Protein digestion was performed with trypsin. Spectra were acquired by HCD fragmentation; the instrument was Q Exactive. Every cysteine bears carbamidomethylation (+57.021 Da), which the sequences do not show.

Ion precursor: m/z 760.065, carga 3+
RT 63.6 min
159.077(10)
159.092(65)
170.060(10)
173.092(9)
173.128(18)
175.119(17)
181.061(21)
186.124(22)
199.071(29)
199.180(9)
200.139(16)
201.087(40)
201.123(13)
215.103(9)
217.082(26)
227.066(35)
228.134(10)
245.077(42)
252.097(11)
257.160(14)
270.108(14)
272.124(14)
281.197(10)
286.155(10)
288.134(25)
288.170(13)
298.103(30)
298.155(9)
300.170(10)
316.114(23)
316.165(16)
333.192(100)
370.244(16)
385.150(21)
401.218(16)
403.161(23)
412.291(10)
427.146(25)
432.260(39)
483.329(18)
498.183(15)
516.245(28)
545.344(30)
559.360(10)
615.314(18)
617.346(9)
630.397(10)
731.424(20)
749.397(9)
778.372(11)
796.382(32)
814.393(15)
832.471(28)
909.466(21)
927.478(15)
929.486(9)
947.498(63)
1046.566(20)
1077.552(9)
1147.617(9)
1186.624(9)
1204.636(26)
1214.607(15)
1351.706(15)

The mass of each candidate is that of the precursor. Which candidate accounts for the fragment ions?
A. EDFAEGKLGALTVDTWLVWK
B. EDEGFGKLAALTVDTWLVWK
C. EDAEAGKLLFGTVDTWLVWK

C; EDAEAGKLLFGTVDTWLVWK. Matched b and y ions by option: 9 for A, 9 for B and 14 for C.

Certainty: 0.99
Fragment assignments: 333.192: y2, 432.260: y3, 545.344: y4, 731.424: y5, 832.471: y6, 947.498: y7, 1046.566: y8, 1147.617: y9, 1204.636: y10, 1351.706: y11, 245.077: b2, 316.114: b3, 814.393: b8, 927.478: b9, 316.165: y2-NH3, 929.486: y7-H2O, 1186.624: y10-H2O, 227.066: b2-H2O, 298.103: b3-H2O, 427.146: b4-H2O, 498.183: b5-H2O, 796.382: b8-H2O, 909.466: b9-H2O, 1214.607: b12-H2O, 217.082: a2, 159.077: int(GT), 173.092: int(AE-CO), 173.128: int(TV-CO), 186.124: int(GK), 201.087: int(AE), 201.123: int(TV), 215.103: int(VD), 257.160: int(AGK), 272.124: int(AEA), 286.155: int(VW), 288.134: int(TW), 300.170: int(WL), 370.244: int(AGKL), 385.150: int(DTW-H2O), 401.218: int(TWL), 403.161: int(DTW), 412.291: int(GKLL), 516.245: int(DTWL), 159.092: imm(W)